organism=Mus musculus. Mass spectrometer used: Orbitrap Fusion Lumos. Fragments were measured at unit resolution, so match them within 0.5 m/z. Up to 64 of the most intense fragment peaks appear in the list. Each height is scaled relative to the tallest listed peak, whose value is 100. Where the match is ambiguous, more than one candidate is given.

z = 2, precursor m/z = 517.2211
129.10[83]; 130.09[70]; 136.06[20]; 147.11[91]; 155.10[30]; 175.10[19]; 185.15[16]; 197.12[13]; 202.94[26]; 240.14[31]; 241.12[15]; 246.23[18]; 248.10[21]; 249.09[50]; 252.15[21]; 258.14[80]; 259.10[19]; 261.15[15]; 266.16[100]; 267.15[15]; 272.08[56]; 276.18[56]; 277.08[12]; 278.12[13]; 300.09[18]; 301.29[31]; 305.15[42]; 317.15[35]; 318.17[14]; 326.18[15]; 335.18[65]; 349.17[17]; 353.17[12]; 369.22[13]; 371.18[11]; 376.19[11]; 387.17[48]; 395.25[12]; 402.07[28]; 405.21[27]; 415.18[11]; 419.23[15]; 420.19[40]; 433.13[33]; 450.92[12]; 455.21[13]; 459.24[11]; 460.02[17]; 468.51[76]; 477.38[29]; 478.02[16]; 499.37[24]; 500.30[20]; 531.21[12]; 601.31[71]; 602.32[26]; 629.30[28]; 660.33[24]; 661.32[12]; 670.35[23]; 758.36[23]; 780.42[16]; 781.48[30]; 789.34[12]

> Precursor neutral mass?
Computed: 1032.428 Da. Method: (m/z − 1.00728) × 2.

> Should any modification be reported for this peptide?
Yes, the peptide has phosphorylation on S4.

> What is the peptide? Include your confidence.
EHPS[+79.9663]VQEK
Assignment confidence: 98%

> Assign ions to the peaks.
y1 (147.11), y2 (276.18), y4 2+ (252.15), y5 (670.35), b4 (531.21), b6 (758.36), y1-H2O (129.10), b2-H2O (249.09), b4-H3PO4 (433.13), b6-H3PO4 (660.33), b7-H3PO4 (789.34), prec-H3PO4 2+ (468.51), b6-H3PO4 isotope (661.32)

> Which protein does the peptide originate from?
C-Jun-amino-terminal kinase-interacting protein 3 (Mapk8ip3, Q9ESN9), residues 561 to 568.

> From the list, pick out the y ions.
y1, y2, y4 and y5.

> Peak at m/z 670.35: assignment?
The annotation at m/z 670.35 is y5, which stands for the last 5 residues (SVQEK), charge 1+.